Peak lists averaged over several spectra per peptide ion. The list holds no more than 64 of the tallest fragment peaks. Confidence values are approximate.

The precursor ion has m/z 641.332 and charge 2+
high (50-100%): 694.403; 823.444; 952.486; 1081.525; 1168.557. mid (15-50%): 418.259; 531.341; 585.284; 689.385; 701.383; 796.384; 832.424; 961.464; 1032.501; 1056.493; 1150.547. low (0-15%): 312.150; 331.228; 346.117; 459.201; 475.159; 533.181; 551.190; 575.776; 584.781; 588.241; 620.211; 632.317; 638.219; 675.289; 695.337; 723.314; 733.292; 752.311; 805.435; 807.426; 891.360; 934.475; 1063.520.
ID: ISEEEYISAIK (99%)
Assignments: 331.228 = y3 +AIK, 418.259 = y4 +S, 531.341 = y5 +I, 694.403 = y6 +Y, 823.444 = y7 +E, 952.486 = y8 +E, 1081.525 = y9 +E, 1168.557 = y10 +S, 584.781 = y10++, 459.201 = b4, 588.241 = b5 +E, 805.435 = y7-H2O, 934.475 = y8-H2O, 1063.520 = y9-H2O, 1150.547 = y10-H2O, 575.776 = y10-H2O++, 312.150 = b3-H2O, 733.292 = b6-H2O, 632.317 = parent-H2O++, 346.117 = int(SEE), 475.159 = int(SEEE), 551.190 = int(EEEY)

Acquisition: Source organism: Zea mays. Fragmentation | CID.